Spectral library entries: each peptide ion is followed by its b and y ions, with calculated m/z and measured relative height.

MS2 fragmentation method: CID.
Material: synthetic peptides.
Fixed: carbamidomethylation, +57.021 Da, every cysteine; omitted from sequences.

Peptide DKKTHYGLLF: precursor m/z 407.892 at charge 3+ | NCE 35
166.086  6802 y_1, 244.129  100 b_2, 279.170  700 y_2, 387.201  600 b_6++, 415.711  100 b_7++,
472.253  6099 b_8++, 528.795  10000 b_9++

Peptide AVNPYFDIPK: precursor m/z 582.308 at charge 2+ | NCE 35
171.113  300 b_2, 244.166  800 y_2, 285.156  1400 b_3, 357.250  300 y_3, 391.708  100 y_6++,
440.234  500 y_7++, 472.277  200 y_4, 497.256  10000 y_8++, 545.272  100 b_5, 546.790  200 y_9++,
619.345  300 y_5, 692.340  100 b_6, 782.408  300 y_6, 807.367  300 b_7, 879.461  5200 y_7,
920.451  800 b_8, 993.504  2400 y_8

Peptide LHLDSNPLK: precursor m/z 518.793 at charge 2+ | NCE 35
251.150  4700 b_2, 357.250  500 y_3, 364.234  1600 b_3, 389.198  300 b_7++, 445.740  100 b_8++,
462.251  5298 y_8++, 479.261  700 b_4, 558.325  1000 y_5, 673.352  2500 y_6, 680.336  800 b_6,
777.389  100 b_7, 786.436  10000 y_7, 890.473  800 b_8

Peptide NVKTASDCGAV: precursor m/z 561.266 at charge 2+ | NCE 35
189.123  400 y_2, 214.119  900 b_2, 246.145  300 y_3, 342.214  300 b_3, 406.175  1000 y_4,
438.698  300 b_8++, 443.261  400 b_4, 467.208  1600 b_9++, 502.727  10000 b_10++, 504.245  700 y_10++,
514.298  1899 b_5, 521.202  1000 y_5, 601.330  500 b_6, 608.234  1500 y_6, 679.272  200 y_7,
716.357  1100 b_7, 780.319  1801 y_8, 876.388  1801 b_8, 908.414  4700 y_9, 933.409  1300 b_9,
1004.447  1000 b_10

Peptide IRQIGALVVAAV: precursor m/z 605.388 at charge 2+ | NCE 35
189.123  200 y_2, 260.160  300 y_3, 359.229  500 y_4, 398.251  100 b_3, 426.277  400 b_8++,
458.297  300 y_5, 475.811  1200 b_9++, 511.335  3999 b_4, 546.848  10000 b_11++, 548.846  800 y_11++,
568.357  200 b_5, 571.381  400 y_6, 639.394  300 b_6, 642.419  100 y_7, 699.440  100 y_8,
752.478  700 b_7, 851.546  1600 b_8, 950.615  1700 b_9, 1021.652  800 b_10, 1092.689  200 b_11

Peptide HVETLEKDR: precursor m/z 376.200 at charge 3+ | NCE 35
175.119  3838 y_1, 209.624  2441 y_3++, 234.116  698 b_4++, 237.135  2094 b_2, 274.145  698 y_4++,
290.146  3372 y_2, 330.687  1628 y_5++, 355.179  930 b_6++, 366.177  1279 b_3, 381.211  1047 y_6++,
418.241  6626 y_3, 419.227  1744 b_7++, 445.733  2673 y_7++, 467.225  5234 b_4, 476.740  2441 b_8++,
495.267  10000 y_8++, 547.283  6514 y_4, 580.309  2673 b_5, 660.367  465 y_5, 709.352  1628 b_6,
761.415  465 y_6

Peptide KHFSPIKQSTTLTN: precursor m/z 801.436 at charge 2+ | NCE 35
234.108  100 y_2, 266.161  500 b_2, 347.193  200 y_3, 413.230  1000 b_3, 446.740  200 y_8++,
448.240  200 y_4, 483.780  300 b_8++, 500.262  1300 b_4, 549.288  100 y_5, 551.809  200 y_10++,
577.819  200 b_10++, 595.325  100 y_11++, 597.314  300 b_5, 628.343  1200 b_11++, 636.320  300 y_6,
684.885  10000 b_12++, 710.398  1899 b_6, 735.409  7402 b_13++, 737.388  6201 y_13++, 764.378  600 y_7,
838.493  1100 b_7, 892.473  800 y_8, 966.552  600 b_8, 1053.584  500 b_9, 1102.610  1899 y_10,
1154.632  900 b_10, 1189.642  1801 y_11, 1255.679  700 b_11, 1336.711  1700 y_12, 1368.763  500 b_12,
1473.770  300 y_13

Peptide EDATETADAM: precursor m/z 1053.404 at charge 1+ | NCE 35
417.162  375 b_4, 508.207  625 y_5, 546.204  1125 b_5, 637.250  625 y_6, 647.252  625 b_6,
718.289  2500 b_7, 738.297  500 y_7, 809.335  250 y_8, 833.316  4875 b_8, 904.353  10000 b_9,
924.362  125 y_9

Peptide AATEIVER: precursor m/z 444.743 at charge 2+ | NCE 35
143.081  600 b_2, 175.119  1400 y_1, 244.129  900 b_3, 304.162  1801 y_2, 373.706  10000 y_6++,
403.230  4299 y_3, 409.224  300 y_7++, 486.256  2400 b_5, 516.314  3899 y_4, 585.324  1400 b_6,
645.357  2100 y_5, 714.367  900 b_7, 746.404  4199 y_6

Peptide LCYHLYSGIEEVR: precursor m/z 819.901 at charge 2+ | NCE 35
274.122  1200 b_2, 395.209  200 y_7++, 403.230  500 y_3, 437.185  500 b_3, 469.215  200 b_7++,
532.273  1000 y_4, 533.282  300 y_9++, 574.244  1899 b_4, 601.812  2200 y_10++, 618.790  200 b_10++,
645.357  700 y_5, 683.311  3101 b_11++, 687.328  4299 b_5, 702.378  2300 y_6, 732.845  600 b_12++,
763.359  1400 y_12++, 789.410  5000 y_7, 850.392  2100 b_6, 937.424  1100 b_7, 952.473  10000 y_8,
994.445  300 b_8, 1065.557  5698 y_9, 1107.529  900 b_9, 1202.616  2600 y_10, 1236.572  600 b_10,
1365.614  2600 b_11, 1464.683  600 b_12